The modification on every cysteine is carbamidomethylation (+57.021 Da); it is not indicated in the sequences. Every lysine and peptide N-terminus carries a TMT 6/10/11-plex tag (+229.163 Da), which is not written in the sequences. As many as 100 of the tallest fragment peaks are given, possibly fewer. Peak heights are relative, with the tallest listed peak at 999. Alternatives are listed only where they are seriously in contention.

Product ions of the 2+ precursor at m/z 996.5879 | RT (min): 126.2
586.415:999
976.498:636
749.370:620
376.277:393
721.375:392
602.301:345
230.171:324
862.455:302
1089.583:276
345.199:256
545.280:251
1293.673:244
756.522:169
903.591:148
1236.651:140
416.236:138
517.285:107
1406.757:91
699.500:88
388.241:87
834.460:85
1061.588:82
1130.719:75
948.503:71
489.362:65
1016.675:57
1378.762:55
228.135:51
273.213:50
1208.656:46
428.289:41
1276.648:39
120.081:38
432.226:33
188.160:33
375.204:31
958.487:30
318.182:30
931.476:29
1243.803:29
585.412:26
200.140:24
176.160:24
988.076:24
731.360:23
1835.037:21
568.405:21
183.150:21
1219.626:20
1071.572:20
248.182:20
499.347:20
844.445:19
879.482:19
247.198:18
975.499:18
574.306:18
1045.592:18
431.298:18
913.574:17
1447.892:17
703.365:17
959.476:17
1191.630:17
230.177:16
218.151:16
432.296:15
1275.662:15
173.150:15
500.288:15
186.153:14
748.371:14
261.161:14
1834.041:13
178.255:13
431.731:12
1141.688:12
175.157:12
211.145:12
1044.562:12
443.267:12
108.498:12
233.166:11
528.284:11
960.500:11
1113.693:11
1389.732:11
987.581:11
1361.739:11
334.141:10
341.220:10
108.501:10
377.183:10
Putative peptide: DAEGFINLFGLPLK - 0.99
Molecular formula: C89[13C]8H152N18[15N]2O24
Matched intensity: 92%
Bonds covered: 13 of 13
Organism: Desulfitobacterium hafniense
Precursor neutral mass: 1991.161 Da
Identified fragments:
376.277	y1
489.362	y2
586.415	y3
699.500	y4
756.522	y5
903.591	y6
1016.675	y7
1130.719	y8
1243.803	y9
1447.892	y11
345.199	b1
416.236	b2
545.280	b3
602.301	b4
749.370	b5
862.455	b6
976.498	b7
1089.583	b8
1236.651	b9
1293.673	b10
1406.757	b11
568.405	y3-H2O
1113.693	y8-NH3
731.360	b5-H2O
844.445	b6-H2O
958.487	b7-H2O
959.476	b7-NH3
1071.572	b8-H2O
1219.626	b9-NH3
1275.662	b10-H2O
1276.648	b10-NH3
1389.732	b11-NH3
388.241	a2
517.285	a3
574.306	a4
721.375	a5
834.460	a6
948.503	a7
1061.588	a8
1208.656	a9
1378.762	a11
987.581	prec-H2O^2
988.076	prec-NH3^2
183.150	int. LP-CO
200.140	int. IN-CO
211.145	int. LP
228.135	int. IN
233.166	int. FI-CO
261.161	int. FI
318.182	int. GFI
334.141	int. EGF
341.220	int. INL
375.204	int. FIN
432.226	int. GFIN
120.081	Imm-F
230.171	whole tag

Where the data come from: Species of origin: Desulfitobacterium hafniense DCB-2. Conditions of this sample: strain: DCB-2; material: cells; extract: OFF-Gel peptide fraction; fraction: 01. For digestion, trypsin was used. Spectra from Orbitrap Fusion Lumos, fragmentation method HCD.